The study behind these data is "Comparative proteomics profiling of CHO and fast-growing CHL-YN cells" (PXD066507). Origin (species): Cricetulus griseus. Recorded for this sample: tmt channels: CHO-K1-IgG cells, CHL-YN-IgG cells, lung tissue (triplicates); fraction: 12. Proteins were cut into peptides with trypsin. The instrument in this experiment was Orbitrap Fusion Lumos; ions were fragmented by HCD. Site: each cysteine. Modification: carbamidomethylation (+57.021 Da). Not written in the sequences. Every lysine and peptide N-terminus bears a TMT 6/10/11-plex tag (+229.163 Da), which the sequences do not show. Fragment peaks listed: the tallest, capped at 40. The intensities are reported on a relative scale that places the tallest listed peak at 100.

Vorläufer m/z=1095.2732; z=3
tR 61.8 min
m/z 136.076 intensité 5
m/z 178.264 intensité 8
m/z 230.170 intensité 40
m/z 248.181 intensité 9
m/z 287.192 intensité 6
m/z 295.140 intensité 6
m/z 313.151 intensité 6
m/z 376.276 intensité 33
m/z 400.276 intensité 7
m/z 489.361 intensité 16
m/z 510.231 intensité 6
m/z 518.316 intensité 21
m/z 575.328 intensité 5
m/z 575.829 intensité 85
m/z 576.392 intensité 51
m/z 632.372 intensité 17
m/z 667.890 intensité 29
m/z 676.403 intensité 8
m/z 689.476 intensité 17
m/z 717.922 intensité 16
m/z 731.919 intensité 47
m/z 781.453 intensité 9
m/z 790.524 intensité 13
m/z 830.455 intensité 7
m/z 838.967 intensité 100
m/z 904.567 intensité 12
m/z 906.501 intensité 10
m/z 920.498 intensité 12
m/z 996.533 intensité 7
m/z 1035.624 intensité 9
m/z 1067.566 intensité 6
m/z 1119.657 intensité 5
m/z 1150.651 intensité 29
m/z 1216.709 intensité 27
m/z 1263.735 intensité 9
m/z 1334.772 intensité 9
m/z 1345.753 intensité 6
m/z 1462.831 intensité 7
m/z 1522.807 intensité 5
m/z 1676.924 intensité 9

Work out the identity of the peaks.
838.967: b11^2
575.829: b6^2
576.392: y3
731.919: b9^2
230.170: whole tag
376.276: y1
1150.651: b6
667.890: b8^2
1216.709: y9
518.316: b5^2
689.476: y4
632.372: b7^2
489.361: y2
790.524: y5
904.567: y6
920.498: b12^2
781.453: b10^2
1676.924: b11
1035.624: b5
1334.772: b8
1263.735: b7
400.276: b2
1462.831: b9
830.455: b11-NH3^2
313.151: PSQ internal
1345.753: y10
287.192: b1
295.140: PSQ-H2O internal
136.076: imm(Y)
1119.657: y8

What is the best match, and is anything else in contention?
{"GIYKDDIAQVDYVEPSQNTISLK": "99%"}

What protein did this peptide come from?
Transcription elongation factor SPT5 (Supt5h, A0A9J7GLD6), residues 284 to 306 (shared; other genes: 1).

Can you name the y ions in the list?
y1, y2, y3, y4, y5, y6, y8, y9 and y10.

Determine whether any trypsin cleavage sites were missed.
The enzyme failed to cut after K4, giving a count of 1.